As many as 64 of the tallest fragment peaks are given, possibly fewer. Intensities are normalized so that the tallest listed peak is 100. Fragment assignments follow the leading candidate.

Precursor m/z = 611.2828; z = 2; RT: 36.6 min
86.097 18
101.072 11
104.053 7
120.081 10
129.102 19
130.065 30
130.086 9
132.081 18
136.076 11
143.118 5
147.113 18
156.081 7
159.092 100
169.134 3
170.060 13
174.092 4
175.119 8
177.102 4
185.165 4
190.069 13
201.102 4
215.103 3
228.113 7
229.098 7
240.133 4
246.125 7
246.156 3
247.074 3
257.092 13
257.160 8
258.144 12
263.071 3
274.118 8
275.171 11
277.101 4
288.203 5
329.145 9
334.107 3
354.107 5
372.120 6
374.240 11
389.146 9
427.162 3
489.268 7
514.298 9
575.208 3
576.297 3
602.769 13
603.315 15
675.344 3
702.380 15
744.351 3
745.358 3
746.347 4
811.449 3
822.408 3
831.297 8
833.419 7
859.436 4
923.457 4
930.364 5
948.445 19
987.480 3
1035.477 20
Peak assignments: imm Q = 101.072, imm M = 104.053, y1-H2O = 129.102, y1-NH3 = 130.086, y1 = 147.113, imm W = 159.092, internal DV = 215.103, a2 = 246.125, internal DM = 247.074, y2-H2O = 257.160, y2-NH3 = 258.144, b2 = 274.118, y2 = 275.171, internal VND = 329.145, internal SDM = 334.107, y3 = 374.240, b3 = 389.146, y4 = 489.268, prec-NH3(2+) = 602.769, y5 = 603.315, y6 = 702.380, b7-NH3 = 831.297, y7 = 833.419, b8-NH3 = 930.364, y8 = 948.445, y9 = 1035.477
Putative peptide: WSDMVNDVQK
Est. probability: 99%
Modified residues: none
Theoretical neutral mass: 1220.5496 Da
Intensity explained: 58%
Backbone bonds with an ion: 9 of 9
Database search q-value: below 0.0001
From protein: Dipeptidase (MXAN_6589, Q1CY13)
Position in protein: 431-440
Neutral mass: 1220.551 Da
Order not shown by the fragments: none

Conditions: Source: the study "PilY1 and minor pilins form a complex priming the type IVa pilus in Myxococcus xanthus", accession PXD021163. The sample originates from Myxococcus xanthus DK 1622. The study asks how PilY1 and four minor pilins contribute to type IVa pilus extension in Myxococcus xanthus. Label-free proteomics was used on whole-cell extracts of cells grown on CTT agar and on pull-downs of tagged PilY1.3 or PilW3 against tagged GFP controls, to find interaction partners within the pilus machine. Conditions of this sample: strain: DK1622 derivative. Proteins were digested with trypsin. Tandem mass spectra were obtained on Q Exactive.